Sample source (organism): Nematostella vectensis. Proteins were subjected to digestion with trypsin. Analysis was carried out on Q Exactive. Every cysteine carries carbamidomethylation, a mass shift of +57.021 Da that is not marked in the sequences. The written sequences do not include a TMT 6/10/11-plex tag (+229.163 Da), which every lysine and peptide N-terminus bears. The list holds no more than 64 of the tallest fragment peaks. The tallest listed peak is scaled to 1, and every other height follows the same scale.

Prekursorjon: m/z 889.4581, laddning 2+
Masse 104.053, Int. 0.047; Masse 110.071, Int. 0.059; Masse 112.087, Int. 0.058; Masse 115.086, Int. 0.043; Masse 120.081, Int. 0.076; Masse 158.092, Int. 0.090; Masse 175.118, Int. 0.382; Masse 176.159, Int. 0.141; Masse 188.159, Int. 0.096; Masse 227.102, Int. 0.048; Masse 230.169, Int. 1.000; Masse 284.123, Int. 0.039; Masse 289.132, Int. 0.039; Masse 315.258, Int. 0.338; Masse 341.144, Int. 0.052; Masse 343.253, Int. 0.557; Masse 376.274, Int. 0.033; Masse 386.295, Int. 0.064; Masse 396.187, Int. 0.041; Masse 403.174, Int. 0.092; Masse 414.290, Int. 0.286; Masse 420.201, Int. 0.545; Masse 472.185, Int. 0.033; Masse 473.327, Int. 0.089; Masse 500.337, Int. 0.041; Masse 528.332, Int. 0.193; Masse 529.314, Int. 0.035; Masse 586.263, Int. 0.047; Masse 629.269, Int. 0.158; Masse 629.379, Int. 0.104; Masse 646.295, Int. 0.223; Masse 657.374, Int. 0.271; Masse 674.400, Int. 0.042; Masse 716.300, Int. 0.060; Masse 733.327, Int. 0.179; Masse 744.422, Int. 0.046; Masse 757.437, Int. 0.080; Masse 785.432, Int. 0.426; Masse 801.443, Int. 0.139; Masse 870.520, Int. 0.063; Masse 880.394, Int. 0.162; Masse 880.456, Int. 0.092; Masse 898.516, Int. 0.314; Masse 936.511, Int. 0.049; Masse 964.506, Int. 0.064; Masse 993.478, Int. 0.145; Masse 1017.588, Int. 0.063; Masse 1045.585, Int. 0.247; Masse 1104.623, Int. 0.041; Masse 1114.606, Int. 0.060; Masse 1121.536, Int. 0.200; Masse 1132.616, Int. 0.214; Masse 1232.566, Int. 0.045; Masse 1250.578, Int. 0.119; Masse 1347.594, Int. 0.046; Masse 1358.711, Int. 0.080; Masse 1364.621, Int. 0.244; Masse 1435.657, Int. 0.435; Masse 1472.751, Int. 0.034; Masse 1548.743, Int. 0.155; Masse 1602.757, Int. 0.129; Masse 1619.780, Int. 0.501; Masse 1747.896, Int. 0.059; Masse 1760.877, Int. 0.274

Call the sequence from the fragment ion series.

From precursor m/z 889.4581 and charge 2+, the neutral mass comes to 1776.902 Da.

y series, reading in from the C-terminus, initial value water plus a proton (19.018):
y1 175.118: +156.100 = R
y 420.201: +245.083 = possibly M + N
y 646.295: +226.094 = possibly E + P
y 733.327: +87.032 = S
y 880.394: +147.067 = F
y 993.478: +113.084 = L/I
y 1121.536: +128.058 = Q
y 1250.578: +129.042 = E
y 1364.621: +114.043 = N
y 1435.657: +71.036 = A
The gap from the last y ion to the whole peptide (MH+) is 342.25, which corresponds to L/I with the terminal +229.16

The b-ion series, read from the N-terminus, with a start of 1.007 (one proton):
b1 343.253: +342.246 = L/I with the terminal +229.16
b2 414.290: +71.037 = A
b3 528.332: +114.042 = N
b4 657.374: +129.042 = E
b5 785.432: +128.058 = Q
b6 898.516: +113.084 = L/I
b7 1045.585: +147.069 = F
b8 1132.616: +87.031 = S
b10 1358.711: +226.095 = possibly E + P
b 1472.751: +114.040 = perhaps N, or G + G
The last b ion falls 287.15 short of MH+ minus water, which corresponds to possibly M + R

b 1472.751 plus y 175.118 differs from the neutral mass plus two protons by 131.05 = M

From these steps alone: LANEQLFS[gap 226.095][gap 114.040]MR. Any L could be I.

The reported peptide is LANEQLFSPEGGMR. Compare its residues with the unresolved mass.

PE weighs 226.095, for the gap of 226.095.
GG weighs 114.043, for the gap of 114.040.
Calculated mass 1776.903 Da; observed 1776.902 Da.

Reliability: 0.99
What each peak is:
cleaved tag: 230.169
b1: 343.253
y4: 420.201
y13: 1435.657
b5: 785.432
y1: 175.118
a1: 315.258
b6: 898.516
b2: 414.290
b4: 657.374
b7: 1045.585
y12: 1364.621
y6: 646.295
b8: 1132.616
y10: 1121.536
b3: 528.332
y7: 733.327
y8: 880.394
y6-NH3: 629.269
y9: 993.478
y11: 1250.578
a4: 629.379
p-H2O++: 880.456
y4-NH3: 403.174
y1-NH3: 158.092
a5: 757.437
b10: 1358.711
Imm-F: 120.081
a2: 386.295
a7: 1017.588
a6: 870.520
b8-H2O: 1114.606
y7-NH3: 716.300
Imm-R-NH3: 112.087
int(PEGG): 341.144
int(PE): 227.102
Imm-M: 104.053
y12-NH3: 1347.594
y11-H2O: 1232.566
a3: 500.337
a8: 1104.623
y2-NH3: 289.132
int(PEG): 284.123
b12: 1472.751
int(PEGGM): 472.185